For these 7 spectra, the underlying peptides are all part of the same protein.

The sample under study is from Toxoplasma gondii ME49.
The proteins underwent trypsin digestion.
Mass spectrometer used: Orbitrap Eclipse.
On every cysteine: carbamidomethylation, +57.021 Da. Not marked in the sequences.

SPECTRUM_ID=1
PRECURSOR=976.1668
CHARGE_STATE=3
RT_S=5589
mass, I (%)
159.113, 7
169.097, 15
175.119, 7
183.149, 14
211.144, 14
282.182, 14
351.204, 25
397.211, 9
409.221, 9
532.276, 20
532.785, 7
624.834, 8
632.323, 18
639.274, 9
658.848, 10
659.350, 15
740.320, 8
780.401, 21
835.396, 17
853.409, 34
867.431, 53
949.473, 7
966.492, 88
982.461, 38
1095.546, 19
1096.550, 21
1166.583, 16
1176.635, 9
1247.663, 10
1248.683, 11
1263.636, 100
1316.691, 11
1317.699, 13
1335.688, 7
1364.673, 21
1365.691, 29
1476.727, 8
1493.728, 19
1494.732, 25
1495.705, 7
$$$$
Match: VSEGHETLLPLASVETPALDSGGSAVFSR
Confidence in the match: 99%
Fragment ions: y1 (175.119), y3 (409.221), y8 (780.401), y9 (867.431), y10 (982.461), y11 (1095.546), y12 (1166.583), y13 (1263.636), y13++ (632.323), y14 (1364.673), y15 (1493.728), b6 (639.274), b7 (740.320), b8 (853.409), b9 (966.492), b10++ (532.276), b11 (1176.635), b12 (1247.663), b2-H2O (169.097), b8-H2O (835.396), b13-H2O (1316.691), b13-H2O++ (658.848), a2 (159.113), int(LP-CO) (183.149), int(LP) (211.144), int(PLA) (282.182), int(PALD) (397.211), b13-H2O++ isotope (659.350), y11 isotope (1096.550), b13-H2O isotope (1317.699), y15 isotope (1494.732)

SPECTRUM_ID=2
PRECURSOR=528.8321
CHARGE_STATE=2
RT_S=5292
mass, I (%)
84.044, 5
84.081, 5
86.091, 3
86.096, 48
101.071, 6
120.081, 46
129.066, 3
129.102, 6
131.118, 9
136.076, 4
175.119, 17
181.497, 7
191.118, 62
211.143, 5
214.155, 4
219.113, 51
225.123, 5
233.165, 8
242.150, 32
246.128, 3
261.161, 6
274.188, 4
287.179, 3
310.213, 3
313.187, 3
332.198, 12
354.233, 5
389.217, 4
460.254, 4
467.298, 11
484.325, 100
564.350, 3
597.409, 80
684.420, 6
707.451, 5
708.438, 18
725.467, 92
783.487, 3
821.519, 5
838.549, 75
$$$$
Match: AFLQLPLVR
Confidence in the match: 99%
Fragment ions: y1 (175.119), y2 (274.188), y4 (484.325), y5 (597.409), y6 (725.467), y7 (838.549), b2 (219.113), b3 (332.198), b4 (460.254), y4-NH3 (467.298), y6-NH3 (708.438), y7-NH3 (821.519), a2 (191.118), int(LP) (211.143), int(LQ-CO) (214.155), int(FL-CO) (233.165), int(LQ) (242.150), int(FL) (261.161), int(PLV) (310.213), int(FLQ) (389.217), imm Q-NH3 (84.044), imm L/I (86.096), imm Q (101.071), imm F (120.081)

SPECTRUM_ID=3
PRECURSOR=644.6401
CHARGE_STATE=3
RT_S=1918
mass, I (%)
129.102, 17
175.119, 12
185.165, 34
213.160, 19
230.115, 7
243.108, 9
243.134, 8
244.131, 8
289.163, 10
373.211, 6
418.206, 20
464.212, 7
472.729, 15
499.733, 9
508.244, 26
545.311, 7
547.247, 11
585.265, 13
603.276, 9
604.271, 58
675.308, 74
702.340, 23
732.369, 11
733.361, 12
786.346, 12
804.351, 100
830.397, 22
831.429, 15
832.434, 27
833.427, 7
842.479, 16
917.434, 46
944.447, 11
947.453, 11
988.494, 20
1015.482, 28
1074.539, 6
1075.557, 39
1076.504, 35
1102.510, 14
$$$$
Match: KEGNSSVQNALEAGEEGGR
Confidence in the match: 99%
Fragment ions: y1 (175.119), y3 (289.163), y4 (418.206), y5 (547.247), y6 (604.271), y7 (675.308), y8 (804.351), y9 (917.434), y11 (1102.510), b6 (603.276), b7 (702.340), b8 (830.397), b9 (944.447), b9++ (472.729), b10 (1015.482), b10++ (508.244), y8-H2O (786.346), b6-H2O (585.265), b9-NH3++ (464.212), b10-NH3++ (499.733), int(QN) (243.108), int(LE) (243.134)

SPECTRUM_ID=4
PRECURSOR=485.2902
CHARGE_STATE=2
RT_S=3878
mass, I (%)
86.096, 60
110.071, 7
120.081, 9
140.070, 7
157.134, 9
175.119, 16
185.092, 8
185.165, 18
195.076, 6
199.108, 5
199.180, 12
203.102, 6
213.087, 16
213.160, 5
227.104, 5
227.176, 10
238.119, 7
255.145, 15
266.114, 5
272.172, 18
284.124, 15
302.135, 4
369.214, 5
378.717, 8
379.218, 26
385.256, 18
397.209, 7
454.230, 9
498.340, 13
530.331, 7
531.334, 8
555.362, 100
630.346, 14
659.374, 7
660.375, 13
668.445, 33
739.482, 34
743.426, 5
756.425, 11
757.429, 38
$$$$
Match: ETALGLLPR
Confidence in the match: 99%
Fragment ions: y1 (175.119), y2 (272.172), y3 (385.256), y4 (498.340), y5 (555.362), y6 (668.445), y7 (739.482), b3 (302.135), y2-NH3 (255.145), b2-H2O (213.087), b3-H2O (284.124), b4-H2O (397.209), b5-H2O (454.230), a2 (203.102), int(LL-CO) (199.180), int(LL) (227.176), imm L/I (86.096)

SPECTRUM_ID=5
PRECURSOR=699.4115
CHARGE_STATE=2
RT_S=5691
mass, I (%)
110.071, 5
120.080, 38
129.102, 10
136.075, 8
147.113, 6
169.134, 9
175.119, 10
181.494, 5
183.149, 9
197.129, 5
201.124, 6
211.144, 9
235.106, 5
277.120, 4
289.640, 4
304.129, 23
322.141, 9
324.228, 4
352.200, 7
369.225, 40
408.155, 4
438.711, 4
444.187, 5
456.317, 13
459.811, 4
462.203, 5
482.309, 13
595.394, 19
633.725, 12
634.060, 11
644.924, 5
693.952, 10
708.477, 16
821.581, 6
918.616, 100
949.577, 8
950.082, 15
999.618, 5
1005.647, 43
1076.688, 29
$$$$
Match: SSFASPLLLLPPR
Confidence in the match: 99%
Fragment ions: y1 (175.119), y3 (369.225), y4 (482.309), y5 (595.394), y6 (708.477), y8 (918.616), y8++ (459.811), y9 (1005.647), y10 (1076.688), b3 (322.141), y3-NH3 (352.200), b3-H2O (304.129), b5-H2O (462.203), int(PL-CO) (183.149), int(PL) (211.144), int(SF) (235.106), int(PLL) (324.228), imm F (120.080)

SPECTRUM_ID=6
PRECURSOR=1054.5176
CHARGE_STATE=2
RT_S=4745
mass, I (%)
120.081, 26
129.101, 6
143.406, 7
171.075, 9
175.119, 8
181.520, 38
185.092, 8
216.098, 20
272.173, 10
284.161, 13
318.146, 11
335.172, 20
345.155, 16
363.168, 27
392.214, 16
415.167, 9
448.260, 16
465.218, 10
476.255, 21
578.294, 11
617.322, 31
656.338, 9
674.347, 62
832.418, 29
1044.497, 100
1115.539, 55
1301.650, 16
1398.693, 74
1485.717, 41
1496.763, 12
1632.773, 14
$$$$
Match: SGAFLFSPSVAPDSAGPGASTGK
Confidence in the match: 99%
Fragment ions: y4 (392.214), y7 (617.322), y8 (674.347), y10 (832.418), y12 (1044.497), y13 (1115.539), y15 (1301.650), y16 (1398.693), y17 (1485.717), y18 (1632.773), b3 (216.098), b4 (363.168), b5 (476.255), y1-H2O (129.101), y8-H2O (656.338), y11-H2O++ (465.218), b4-H2O (345.155), a4 (335.172), int(SP) (185.092), int(PSV) (284.161), imm F (120.081)

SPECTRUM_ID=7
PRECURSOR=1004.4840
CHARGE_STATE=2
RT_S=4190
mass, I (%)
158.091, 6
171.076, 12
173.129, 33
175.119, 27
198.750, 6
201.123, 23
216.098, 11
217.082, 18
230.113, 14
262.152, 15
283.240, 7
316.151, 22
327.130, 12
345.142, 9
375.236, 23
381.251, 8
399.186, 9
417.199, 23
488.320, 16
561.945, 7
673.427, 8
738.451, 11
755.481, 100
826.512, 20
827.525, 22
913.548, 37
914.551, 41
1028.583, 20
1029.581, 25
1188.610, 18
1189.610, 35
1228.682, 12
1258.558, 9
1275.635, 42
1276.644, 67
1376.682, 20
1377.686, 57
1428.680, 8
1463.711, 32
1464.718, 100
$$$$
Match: SLDTQSTSCDSAPGLLLSR
Confidence in the match: 99%
Fragment ions: y1 (175.119), y2 (262.152), y3 (375.236), y4 (488.320), y7 (755.481), y8 (826.512), y9 (913.548), y10 (1028.583), y11 (1188.610), y12 (1275.635), y13 (1376.682), y14 (1463.711), b2 (201.123), b3 (316.151), b4 (417.199), y1-NH3 (158.091), y7-NH3 (738.451), b4-H2O (399.186), a2 (173.129), int(QS) (216.098), int(DT) (217.082), int(TQ) (230.113), int(DTQ-H2O) (327.130), int(DTQ) (345.142), int(PGLL) (381.251), y9 isotope (914.551), y10 isotope (1029.581)

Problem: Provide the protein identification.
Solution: Nucleoporin FG repeat region protein (TGME49_313430, S8EXW7).